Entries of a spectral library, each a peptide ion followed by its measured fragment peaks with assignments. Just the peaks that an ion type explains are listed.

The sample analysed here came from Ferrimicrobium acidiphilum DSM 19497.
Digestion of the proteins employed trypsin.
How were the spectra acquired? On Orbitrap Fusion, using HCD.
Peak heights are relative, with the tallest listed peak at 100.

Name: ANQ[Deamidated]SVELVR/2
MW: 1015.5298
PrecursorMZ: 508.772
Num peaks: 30
102.055 3 immonium E
158.092 6 a2
169.061 22 b2-NH3
175.119 16 y1
186.088 45 b2
216.099 3 int(NQ[Deamidated]-CO)
229.119 2 int(VE)
244.094 9 int(NQ[Deamidated])
257.162 2 y2-NH3
274.188 11 y2
298.104 15 b3-NH3
313.113 2 int(NQ[Deamidated]S-H2O)
315.131 11 b3
331.126 2 int(NQ[Deamidated]S)
384.151 4 b4-H2O
385.137 8 b4-NH3
387.272 22 y3
402.161 2 b4
464.250 3 y8-H2O^2
464.746 2 y8-NH3^2
498.303 5 y4-H2O
499.769 2 parent-H2O^2
516.315 68 y4
597.370 2 y5-H2O
615.383 65 y5
684.399 4 y6-H2O
702.415 100 y6
813.443 11 y7-H2O
831.457 84 y7
928.472 4 y8-NH3
Confidence: confident

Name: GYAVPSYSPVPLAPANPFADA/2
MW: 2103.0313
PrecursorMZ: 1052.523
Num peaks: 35
193.096 16 a2
217.135 23 int(PF-CO)
221.092 38 b2
245.130 24 int(PF)
282.182 12 int(PLA)
283.141 36 int(PAN)
292.130 89 b3
316.167 25 int(PFA)
363.205 14 a4
380.195 10 int(PANP)
391.198 15 b4
431.194 29 int(PFAD)
435.188 28 int(PSYS)
478.307 11 int(PVPLA)
520.242 90 y5
527.259 10 int(PANPF)
564.315 28 int(PLAPAN)
598.300 15 int(PANPFA)
631.311 56 int(PSYSPV)
634.289 14 y6
738.345 15 b7
784.368 12 y8-H2O
802.377 100 y8
825.383 17 b8
873.413 35 y9
922.444 12 b9
1003.486 10 b10-H2O
1021.504 40 b10
1083.552 63 y11
1231.638 15 b12
1284.659 12 b13-H2O
1302.674 46 b13
1366.714 11 y14
1584.819 20 b16
1713.852 19 y17
Confidence: confident

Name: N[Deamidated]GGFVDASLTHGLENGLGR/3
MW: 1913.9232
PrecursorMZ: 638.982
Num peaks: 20
173.055 5 b2
230.077 13 b3
349.150 20 a4
377.145 15 b4
476.753 7 y9^2
527.276 6 y10^2
627.332 11 y12^2
645.330 5 y6
662.852 30 y13^2
711.361 7 y14-H2O^2
720.366 100 y14^2
758.426 4 y7
760.897 8 y15-H2O^2
761.388 4 y15-NH3^2
769.901 80 y15^2
815.434 14 y8
843.435 16 y16^2
871.944 17 y17^2
952.504 14 y9
1053.537 8 y10
Confidence: confident

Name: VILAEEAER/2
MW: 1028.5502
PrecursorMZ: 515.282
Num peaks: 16
157.134 2 int(LA-CO)
175.120 2 y1
185.129 3 int(LA)
185.165 40 a2
213.160 28 b2
227.176 1 int(IL)
304.161 1 y2
326.245 5 b3
375.200 2 y3
409.207 4 y7^2
504.243 6 y4
633.286 20 y5
704.323 39 y6
800.384 1 y7-NH3
817.406 100 y7
930.491 5 y8
Confidence: confident